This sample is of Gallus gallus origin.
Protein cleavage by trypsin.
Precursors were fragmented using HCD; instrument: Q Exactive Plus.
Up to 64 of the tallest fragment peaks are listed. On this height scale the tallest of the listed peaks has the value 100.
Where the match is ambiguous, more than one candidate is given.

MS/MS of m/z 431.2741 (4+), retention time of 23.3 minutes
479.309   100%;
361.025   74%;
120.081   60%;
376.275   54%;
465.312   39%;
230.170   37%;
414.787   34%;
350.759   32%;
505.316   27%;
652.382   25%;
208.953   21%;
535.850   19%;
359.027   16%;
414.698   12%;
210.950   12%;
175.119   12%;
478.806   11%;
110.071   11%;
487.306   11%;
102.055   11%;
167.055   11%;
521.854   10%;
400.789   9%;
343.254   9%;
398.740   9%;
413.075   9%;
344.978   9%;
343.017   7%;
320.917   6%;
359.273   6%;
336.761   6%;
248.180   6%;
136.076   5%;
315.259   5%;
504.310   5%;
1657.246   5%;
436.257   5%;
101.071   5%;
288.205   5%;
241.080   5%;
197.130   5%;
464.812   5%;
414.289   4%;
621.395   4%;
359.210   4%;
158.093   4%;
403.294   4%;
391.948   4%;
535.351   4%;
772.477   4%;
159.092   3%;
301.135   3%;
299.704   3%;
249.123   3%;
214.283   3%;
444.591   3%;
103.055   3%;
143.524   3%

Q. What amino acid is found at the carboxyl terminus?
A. K = lysine.

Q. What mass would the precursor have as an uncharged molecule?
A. With 1.00728 as the proton mass, (m/z − 1.00728) × 4 = 1721.067 Da.

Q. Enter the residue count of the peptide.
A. 8 residues.

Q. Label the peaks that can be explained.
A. 101.071 imm. Q; 102.055 imm. E; 120.081 imm. F; 230.170 intact tag; 315.259 a1; 343.254 b1; 350.759 b2(2+); 376.275 y1; 414.787 b3(2+); 479.309 b4(2+); 487.306 y2-H2O; 505.316 y2; 535.850 b5(2+); 652.382 y3

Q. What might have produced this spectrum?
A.
  (+229.16)-LK(+229.16)QEIFEK(+229.16): secure

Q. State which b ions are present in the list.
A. b1, b2, b3, b4 and b5.

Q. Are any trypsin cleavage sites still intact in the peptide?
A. The count is 1, after K2.

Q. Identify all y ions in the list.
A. y1, y2 and y3.